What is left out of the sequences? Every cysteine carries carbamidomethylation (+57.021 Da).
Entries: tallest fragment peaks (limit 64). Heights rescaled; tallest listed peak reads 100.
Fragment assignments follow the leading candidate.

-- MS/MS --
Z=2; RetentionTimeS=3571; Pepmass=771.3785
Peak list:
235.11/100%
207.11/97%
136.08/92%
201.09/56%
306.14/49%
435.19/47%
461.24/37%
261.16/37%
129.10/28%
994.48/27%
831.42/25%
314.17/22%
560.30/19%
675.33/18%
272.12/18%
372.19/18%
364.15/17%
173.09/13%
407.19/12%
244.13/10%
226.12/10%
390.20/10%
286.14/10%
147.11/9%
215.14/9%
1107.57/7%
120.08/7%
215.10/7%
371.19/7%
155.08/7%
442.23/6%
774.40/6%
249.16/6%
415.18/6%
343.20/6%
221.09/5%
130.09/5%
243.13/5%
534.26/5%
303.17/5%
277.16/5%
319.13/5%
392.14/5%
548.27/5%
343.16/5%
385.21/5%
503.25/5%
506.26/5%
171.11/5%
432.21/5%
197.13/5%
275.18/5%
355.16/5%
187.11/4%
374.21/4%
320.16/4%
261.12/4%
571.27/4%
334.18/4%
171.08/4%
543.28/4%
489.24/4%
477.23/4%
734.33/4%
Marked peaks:
m/z 147.11: y(1)
m/z 261.16: y(2)
m/z 461.24: y(4)
m/z 560.30: y(5)
m/z 675.33: y(6)
m/z 774.40: y(7)
m/z 831.42: y(8)
m/z 994.48: y(9)
m/z 1107.57: y(10)
m/z 235.11: b(2)
m/z 306.14: b(3)
m/z 435.19: b(4)
m/z 548.27: b(5)
m/z 129.10: y(1)-H2O
m/z 130.09: y(1)-NH3
m/z 244.13: y(2)-NH3
m/z 372.19: y(3)-H2O
m/z 543.28: y(5)-NH3
m/z 489.24: y(9)-NH3++
m/z 207.11: a(2)
m/z 407.19: a(4)
m/z 171.11: internal VA
m/z 173.09: internal AE-CO
m/z 187.11: internal VD-CO
m/z 201.09: internal AE
m/z 215.10: internal VD
m/z 215.14: internal EI-CO
m/z 221.09: internal YG
m/z 243.13: internal EI
m/z 249.16: internal IY-CO
m/z 272.12: internal GVD
m/z 277.16: internal IY
m/z 286.14: internal DVA
m/z 314.17: internal AEI
m/z 320.16: internal YGV
m/z 334.18: internal IYG
m/z 364.15: internal YAE
m/z 371.19: internal GVDV
m/z 385.21: internal VDVA
m/z 415.18: internal DVAE
m/z 477.23: internal YAEI
m/z 136.08: immonium Y
Possible peptides:
* AYAEIYGVDVAENK	99%
Matched intensity: 88%
Bonds covered: 11 of 13
Taxon: Treponema denticola
Neutral mass: 1540.742 Da

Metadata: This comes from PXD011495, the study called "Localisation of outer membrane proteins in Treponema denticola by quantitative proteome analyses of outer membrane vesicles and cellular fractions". The sample is from Treponema denticola ATCC 35405. Recorded for this sample: strain: ATCC 35405. Proteolysis: trypsin. The instrument was Q Exactive.